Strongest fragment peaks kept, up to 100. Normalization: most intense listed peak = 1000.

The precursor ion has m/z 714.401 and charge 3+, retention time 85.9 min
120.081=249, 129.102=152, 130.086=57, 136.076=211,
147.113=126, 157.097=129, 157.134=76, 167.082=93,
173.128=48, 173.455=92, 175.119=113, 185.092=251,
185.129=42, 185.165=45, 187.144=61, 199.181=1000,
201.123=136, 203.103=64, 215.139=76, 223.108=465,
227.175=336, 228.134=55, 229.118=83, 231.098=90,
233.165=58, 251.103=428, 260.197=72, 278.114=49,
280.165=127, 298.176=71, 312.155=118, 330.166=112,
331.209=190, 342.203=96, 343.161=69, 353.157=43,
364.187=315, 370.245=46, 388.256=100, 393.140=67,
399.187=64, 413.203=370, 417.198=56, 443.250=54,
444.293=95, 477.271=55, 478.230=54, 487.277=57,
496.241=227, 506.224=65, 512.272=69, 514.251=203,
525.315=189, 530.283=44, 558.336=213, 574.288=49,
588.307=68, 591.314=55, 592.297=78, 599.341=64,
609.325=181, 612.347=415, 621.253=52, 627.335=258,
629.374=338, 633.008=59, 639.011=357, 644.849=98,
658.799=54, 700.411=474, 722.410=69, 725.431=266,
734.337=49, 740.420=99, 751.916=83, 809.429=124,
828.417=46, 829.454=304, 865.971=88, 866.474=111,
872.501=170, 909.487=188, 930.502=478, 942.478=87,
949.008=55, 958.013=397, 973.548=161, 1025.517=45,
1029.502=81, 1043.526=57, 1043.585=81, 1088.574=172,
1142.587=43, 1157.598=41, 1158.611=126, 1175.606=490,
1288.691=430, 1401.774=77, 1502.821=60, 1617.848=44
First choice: ILPSLDTILSDTFLSHQLK [confident]
PTMs: none
Share of listed intensity explained: 53%
Cleavages seen: 17 of 18
Source protein: UDP-N-acetylglucosamine 4,6-dehydratase (Configuration-retaining) (SMUL_2465, A0AA86E0G5)
Residues: 217-235
Precursor neutral mass: 2140.181 Da
Residues whose order the peaks leave open: none
Ion assignments: 120.081 = Imm-F; 129.102 = y1-18; 130.086 = y1-17; 147.113 = y1; 199.181 = a2; 227.175 = b2; 260.197 = y2; 280.165 = int LPS-18; 298.176 = int LPS; 312.155 = int LDT-18; 330.166 = int LDT; 353.157 = int SHQ; 370.245 = y3-18; 388.256 = y3; 413.203 = int PSLD; 417.198 = int SLDT; 443.250 = int LDTI; 487.277 = y8^2; 514.251 = int PSLDT; 525.315 = y4; 588.307 = y10^2; 612.347 = y5; 627.335 = int PSLDTI; 639.011 = y17^3; 644.849 = y11^2; 722.410 = b7-18; 725.431 = y6; 740.420 = b7; 751.916 = y13^2; 809.429 = y14^2; 865.971 = y15^2; 866.474 = y15^2 isotope; 872.501 = y7; 909.487 = y16^2; 949.008 = y17-18^2; 958.013 = y17^2; 973.548 = y8; 1088.574 = y9; 1157.598 = y10-18; 1175.606 = y10; 1288.691 = y11; 1401.774 = y12; 1502.821 = y13; 1617.848 = y14
Likely interfering peptide: SYLIDLNYDITEAANIGVR [z=3] - 175.119 = y1; 251.103 = b2; 331.209 = y3; 364.187 = b3; 444.293 = y4; 477.271 = b4; 558.336 = y5; 592.297 = b5; 629.374 = y6; 700.411 = y7; 829.454 = y8; 930.502 = y9; 1043.585 = y10; 1158.611 = y11

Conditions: The study's record names Sulfurospirillum multivorans and Sulfurospirillum cavolei NBRC 109482. The proteins were cleaved with trypsin. Recorded with HCD fragmentation (instrument: Orbitrap Fusion).